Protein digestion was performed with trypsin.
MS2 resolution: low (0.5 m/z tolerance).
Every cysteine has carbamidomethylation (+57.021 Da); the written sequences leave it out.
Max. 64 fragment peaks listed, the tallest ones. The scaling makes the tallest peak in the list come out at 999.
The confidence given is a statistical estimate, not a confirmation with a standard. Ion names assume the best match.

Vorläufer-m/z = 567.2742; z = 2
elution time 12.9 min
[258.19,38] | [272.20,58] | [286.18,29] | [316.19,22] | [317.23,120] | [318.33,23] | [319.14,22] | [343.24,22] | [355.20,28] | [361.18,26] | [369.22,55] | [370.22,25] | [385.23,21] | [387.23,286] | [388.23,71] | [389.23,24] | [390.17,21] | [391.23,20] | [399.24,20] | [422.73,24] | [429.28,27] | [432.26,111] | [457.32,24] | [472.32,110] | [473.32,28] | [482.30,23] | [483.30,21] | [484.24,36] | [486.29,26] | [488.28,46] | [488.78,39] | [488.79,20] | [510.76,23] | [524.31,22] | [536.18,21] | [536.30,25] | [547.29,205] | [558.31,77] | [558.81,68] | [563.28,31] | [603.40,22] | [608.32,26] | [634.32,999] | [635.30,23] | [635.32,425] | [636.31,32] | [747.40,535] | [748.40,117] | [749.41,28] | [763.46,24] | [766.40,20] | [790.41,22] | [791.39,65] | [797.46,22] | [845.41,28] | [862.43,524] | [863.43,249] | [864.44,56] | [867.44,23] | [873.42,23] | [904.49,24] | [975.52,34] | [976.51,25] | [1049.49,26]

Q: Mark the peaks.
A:
ion	m/z
y3	317.23
y4	432.26
y5	547.29
y6	634.32
y7	747.40
y8	862.43
y9	975.52
b3	272.20
b4	387.23
y8-NH3	845.41
b4-H2O	369.22
b5-H2O	482.30
a5	472.32
b4 13C	388.23
y6 13C	635.30
y7 13C	748.40
y8 13C	863.43
y9 13C	976.51

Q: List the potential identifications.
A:
* TGLDISDDARA | secure, 99%

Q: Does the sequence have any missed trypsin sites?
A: 1 left uncut: after R10.